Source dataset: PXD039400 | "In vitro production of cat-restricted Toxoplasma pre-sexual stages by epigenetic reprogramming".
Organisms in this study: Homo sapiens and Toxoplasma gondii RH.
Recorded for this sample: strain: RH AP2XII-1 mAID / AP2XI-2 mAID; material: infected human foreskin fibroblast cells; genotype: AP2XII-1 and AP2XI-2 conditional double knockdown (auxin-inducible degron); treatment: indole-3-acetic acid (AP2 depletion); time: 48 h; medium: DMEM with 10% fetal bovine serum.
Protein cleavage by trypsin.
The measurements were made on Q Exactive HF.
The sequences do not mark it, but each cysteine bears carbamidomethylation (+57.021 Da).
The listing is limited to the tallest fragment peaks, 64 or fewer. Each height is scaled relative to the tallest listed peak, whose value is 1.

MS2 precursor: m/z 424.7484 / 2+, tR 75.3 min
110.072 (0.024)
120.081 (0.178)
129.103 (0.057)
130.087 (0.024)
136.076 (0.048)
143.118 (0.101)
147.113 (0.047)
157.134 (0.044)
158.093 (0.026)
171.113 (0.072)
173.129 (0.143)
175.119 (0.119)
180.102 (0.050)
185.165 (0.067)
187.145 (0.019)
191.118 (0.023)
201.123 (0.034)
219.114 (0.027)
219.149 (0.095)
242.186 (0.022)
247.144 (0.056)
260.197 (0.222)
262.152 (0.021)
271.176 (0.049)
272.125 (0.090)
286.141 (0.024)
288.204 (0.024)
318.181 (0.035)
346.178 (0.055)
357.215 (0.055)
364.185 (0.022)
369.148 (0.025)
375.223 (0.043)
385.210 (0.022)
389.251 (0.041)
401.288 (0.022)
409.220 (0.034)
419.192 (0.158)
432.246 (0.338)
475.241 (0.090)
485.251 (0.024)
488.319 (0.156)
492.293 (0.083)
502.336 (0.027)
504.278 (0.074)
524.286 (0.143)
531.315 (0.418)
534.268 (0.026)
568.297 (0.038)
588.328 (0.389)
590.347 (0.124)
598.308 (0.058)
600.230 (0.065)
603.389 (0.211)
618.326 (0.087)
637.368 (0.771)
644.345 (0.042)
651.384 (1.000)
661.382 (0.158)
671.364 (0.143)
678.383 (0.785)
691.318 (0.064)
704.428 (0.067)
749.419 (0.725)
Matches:
1. VAFVGDLK, 0.99
Elemental formula: C40H65N9O11
Calculated monoisotopic mass: 847.4804 Da
Intensity explained: 41%
Bonds covered: 7 of 7
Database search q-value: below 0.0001
Protein: Aspartate carbamoyltransferase (BN1205_084770, B6KKZ3)
Location: 250-257
Taxon: Toxoplasma gondii
Observed mass: 847.482 Da
Assignments: 147.113 [y(1)]; 260.197 [y(2)]; 375.223 [y(3)]; 432.246 [y(4)]; 531.315 [y(5)]; 678.383 [y(6)]; 749.419 [y(7)]; 171.113 [b(2)]; 318.181 [b(3)]; 129.103 [y(1)-H2O]; 130.087 [y(1)-NH3]; 242.186 [y(2)-H2O]; 357.215 [y(3)-H2O]; 143.118 [a(2)]; 272.125 [internal VGD]; 286.141 [internal GDL]; 385.210 [internal VGDL]; 419.192 [internal FVGD]; 120.081 [imm F]